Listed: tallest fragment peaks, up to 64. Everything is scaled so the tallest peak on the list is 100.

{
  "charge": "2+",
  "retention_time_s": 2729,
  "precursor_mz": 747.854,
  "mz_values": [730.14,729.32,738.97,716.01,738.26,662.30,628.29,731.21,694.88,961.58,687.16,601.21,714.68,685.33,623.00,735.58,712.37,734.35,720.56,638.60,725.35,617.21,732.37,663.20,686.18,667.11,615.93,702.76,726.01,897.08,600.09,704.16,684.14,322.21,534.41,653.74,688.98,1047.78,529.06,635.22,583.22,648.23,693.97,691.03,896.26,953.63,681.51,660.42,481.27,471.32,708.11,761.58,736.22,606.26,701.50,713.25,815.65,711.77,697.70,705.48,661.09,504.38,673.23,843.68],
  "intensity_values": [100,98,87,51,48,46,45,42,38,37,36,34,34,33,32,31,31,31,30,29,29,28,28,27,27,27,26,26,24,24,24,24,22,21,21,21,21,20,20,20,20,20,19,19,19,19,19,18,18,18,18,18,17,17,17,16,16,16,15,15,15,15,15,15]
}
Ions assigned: none
Likeliest peptide: no confident match

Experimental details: The sample comes from Mus musculus. Conditions of this sample: strain: embryonic stem cells; material: nuclear extract; genotype: wild type; treatment: anti-Elongin A antibody pull-down; extract: co-immunoprecipitation, in-gel trypsin digest. Digested with trypsin. Peptides were fragmented with CID and the spectra were recorded on LTQ Orbitrap Velos. The fragment scans are low resolution (about ±0.5 m/z).